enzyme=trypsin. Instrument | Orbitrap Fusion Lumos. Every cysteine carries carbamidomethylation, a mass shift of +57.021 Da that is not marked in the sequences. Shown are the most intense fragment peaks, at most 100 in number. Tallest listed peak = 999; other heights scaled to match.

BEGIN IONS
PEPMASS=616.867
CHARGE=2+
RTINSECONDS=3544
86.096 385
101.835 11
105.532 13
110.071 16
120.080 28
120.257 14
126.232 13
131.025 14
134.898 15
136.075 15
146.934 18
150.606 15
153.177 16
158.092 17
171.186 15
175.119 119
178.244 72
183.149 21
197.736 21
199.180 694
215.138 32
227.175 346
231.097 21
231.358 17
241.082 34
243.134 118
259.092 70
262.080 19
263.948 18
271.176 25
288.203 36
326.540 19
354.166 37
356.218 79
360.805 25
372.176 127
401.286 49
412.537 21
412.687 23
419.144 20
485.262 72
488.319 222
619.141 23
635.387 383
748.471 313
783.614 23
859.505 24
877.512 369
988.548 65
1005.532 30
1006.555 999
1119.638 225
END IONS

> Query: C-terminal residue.
The residue is arginine (R).

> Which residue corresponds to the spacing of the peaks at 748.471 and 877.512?
The interval measures 129.041 and matches glutamate (E), residue mass 129.043.

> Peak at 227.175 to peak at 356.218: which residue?
The gap amounts to 129.043; the matching residue is glutamate (E) at residue mass 129.043.

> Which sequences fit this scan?
1. ILEELFSLIR - very strong, 99%

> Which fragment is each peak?
y8 1006.555 | a2 199.180 | imm. L/I 86.096 | y5 635.387 | y7 877.512 | b2 227.175 | y6 748.471 | y9 1119.638 | y4 488.319 | internal LEE 372.176 | y1 175.119 | internal LE 243.134 | b3 356.218 | b4 485.262 | internal EE 259.092 | y8-H2O 988.548 | y3 401.286 | internal LEE-H2O 354.166 | y2 288.203 | internal EE-H2O 241.082 | internal LE-CO 215.138 | imm. F 120.080 | y2-NH3 271.176 | y7-H2O 859.505 | internal EE-CO 231.097 | y1-NH3 158.092

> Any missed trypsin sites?
The peptide contains none.

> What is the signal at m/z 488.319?
The peak at m/z 488.319 is y4: the last 4 residues (SLIR), charge 1+.

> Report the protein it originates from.
Peptidase M20 (CTI16_11100, A0A0T7APY7), residues 13 to 22 (shared; other genes: 5).

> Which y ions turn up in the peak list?
y1, y2, y3, y4, y5, y6, y7, y8 and y9.